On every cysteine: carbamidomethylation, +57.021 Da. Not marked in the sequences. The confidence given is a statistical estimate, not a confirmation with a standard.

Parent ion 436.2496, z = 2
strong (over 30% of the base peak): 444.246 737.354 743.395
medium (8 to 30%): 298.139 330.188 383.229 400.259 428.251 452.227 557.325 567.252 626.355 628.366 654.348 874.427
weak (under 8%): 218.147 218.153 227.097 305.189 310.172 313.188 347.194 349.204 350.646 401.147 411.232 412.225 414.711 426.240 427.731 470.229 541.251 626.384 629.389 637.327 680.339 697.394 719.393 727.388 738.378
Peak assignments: [(218.147, "y2 +AK"), (347.194, "y3 +E"), (444.246, "y4 +P"), (557.325, "y5 +L"), (628.366, "y6 +A"), (743.395, "y7 +D"), (428.251, "b4"), (654.348, "b6 +PE"), (426.240, "y4-18"), (298.139, "b3-17"), (637.327, "b6-17"), (626.355, "a6"), (427.731, "precursor-17^2")]
Call: KDALPEAK
Certainty: 99%
Lower-ranked matches: none
Modifications: none
Calculated monoisotopic mass: 870.4811 Da
Mass error: +4.1 ppm
Share of listed intensity explained: 56%
Bond coverage: 6 of 7
Source protein: Ferredoxin (fdxA, Q57BB5)
Residues: 84-91
Neutral mass: 870.485 Da
Stretches of unproven order: A7-K8

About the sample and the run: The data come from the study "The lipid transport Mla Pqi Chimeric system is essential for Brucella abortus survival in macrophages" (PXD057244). organism=Brucella abortus. Sample conditions: material: cell lysate; extract: Strep-tag affinity pull-down of MpcA (MagStrep XT beads). The digesting enzyme was trypsin. Recorded on timsTOF Pro.